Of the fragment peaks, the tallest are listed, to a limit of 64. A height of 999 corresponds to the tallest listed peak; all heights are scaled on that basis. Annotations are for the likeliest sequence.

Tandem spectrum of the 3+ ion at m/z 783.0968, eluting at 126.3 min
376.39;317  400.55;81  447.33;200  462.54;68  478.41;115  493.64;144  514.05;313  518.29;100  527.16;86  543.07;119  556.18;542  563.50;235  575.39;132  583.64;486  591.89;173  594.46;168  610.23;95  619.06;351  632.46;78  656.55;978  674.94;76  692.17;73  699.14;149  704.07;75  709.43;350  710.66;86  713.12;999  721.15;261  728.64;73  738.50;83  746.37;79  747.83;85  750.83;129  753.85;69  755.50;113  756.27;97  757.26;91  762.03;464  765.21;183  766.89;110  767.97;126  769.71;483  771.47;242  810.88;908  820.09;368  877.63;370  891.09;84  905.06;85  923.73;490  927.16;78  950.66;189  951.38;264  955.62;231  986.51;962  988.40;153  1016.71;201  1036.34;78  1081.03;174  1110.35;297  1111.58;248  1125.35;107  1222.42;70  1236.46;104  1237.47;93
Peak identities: {"376.39": "y(1)", "447.33": "y(2)", "594.46": "y(3)", "709.43": "y(4)", "923.73": "y(6)", "583.64": "y(8)++", "955.62": "b(6)", "478.41": "b(6)++", "514.05": "b(7)++", "563.50": "b(8)++", "591.89": "b(9)++", "656.55": "b(10)++", "713.12": "b(11)++", "769.71": "b(12)++", "820.09": "b(13)++", "877.63": "b(14)++", "951.38": "b(15)++", "986.51": "b(16)++", "704.07": "b(11)-H2O++"}
Ranked matches:
1) [TMT6plex]-HLAEQFAVGEIITDM[Oxidation]AK[TMT6plex]: 99%
PTMs: a TMT 6/10/11-plex tag on the N-terminus, oxidation on M15 and a TMT 6/10/11-plex tag on K17; Formula: C99[13C]8H173N23[15N]2O31S; Precursor mass error: +1.1 ppm; Bonds covered: 11 of 16; From protein: Serine/threonine-protein kinase VRK1 (VRK1, Q99986); Protein positions: 18-34; Organism: Homo sapiens; Observed mass: 2346.269 Da; Residues whose order the peaks leave open: H1-F6

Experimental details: The sample analysed here came from Homo sapiens. enzyme=trypsin. Recorded with CID fragmentation (instrument: Orbitrap Fusion). Fragments were measured at unit resolution, so match them within 0.5 m/z.